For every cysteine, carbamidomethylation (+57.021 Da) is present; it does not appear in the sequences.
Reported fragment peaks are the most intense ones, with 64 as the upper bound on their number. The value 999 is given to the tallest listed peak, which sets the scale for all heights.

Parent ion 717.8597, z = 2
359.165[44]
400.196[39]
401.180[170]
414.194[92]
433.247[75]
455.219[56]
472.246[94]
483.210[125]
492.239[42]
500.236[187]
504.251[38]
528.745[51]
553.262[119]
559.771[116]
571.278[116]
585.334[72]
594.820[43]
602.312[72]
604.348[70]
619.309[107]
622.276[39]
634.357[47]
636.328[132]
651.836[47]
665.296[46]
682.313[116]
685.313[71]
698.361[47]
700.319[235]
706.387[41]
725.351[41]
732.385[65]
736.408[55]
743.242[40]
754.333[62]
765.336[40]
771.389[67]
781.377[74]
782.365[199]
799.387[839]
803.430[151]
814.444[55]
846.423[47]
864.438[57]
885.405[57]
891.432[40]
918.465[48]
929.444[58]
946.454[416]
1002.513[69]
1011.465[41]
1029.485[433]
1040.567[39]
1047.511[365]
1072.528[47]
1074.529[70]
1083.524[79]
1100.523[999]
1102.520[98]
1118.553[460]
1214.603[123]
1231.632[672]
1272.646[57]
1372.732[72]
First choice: TGQNVAEVFTAIAN - 99%
Elemental formula: C62H99N17O22
Calculated monoisotopic mass: 1433.7151 Da
Cleavages seen: 4 of 13
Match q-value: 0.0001
Source protein: Ras-domain-containing protein (PDIGIT_LOCUS6881, A0A9W4XQK7)
Taxon: Periconia digitata
Measured neutral mass: 1433.705 Da
Cleavage: one end was not made by the enzyme
Marked peaks: y6 (636.328), y8 (864.438), b6 (571.278), b7 (700.319), b8 (799.387), b9 (946.454), y6-NH3 (619.309), y8-H2O (846.423), b5-NH3 (483.210), b6-H2O (553.262), b7-H2O (682.313), b8-H2O (781.377), b8-NH3 (782.365), b10-H2O (1029.485), b11-H2O (1100.523), b12-NH3 (1214.603), a8 (771.389), a9 (918.465), NVAE internal (414.194)

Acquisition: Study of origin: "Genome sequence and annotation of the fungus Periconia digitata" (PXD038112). The sample originates from Periconia digitata. Digestion: trypsin. Acquired on timsTOF Pro.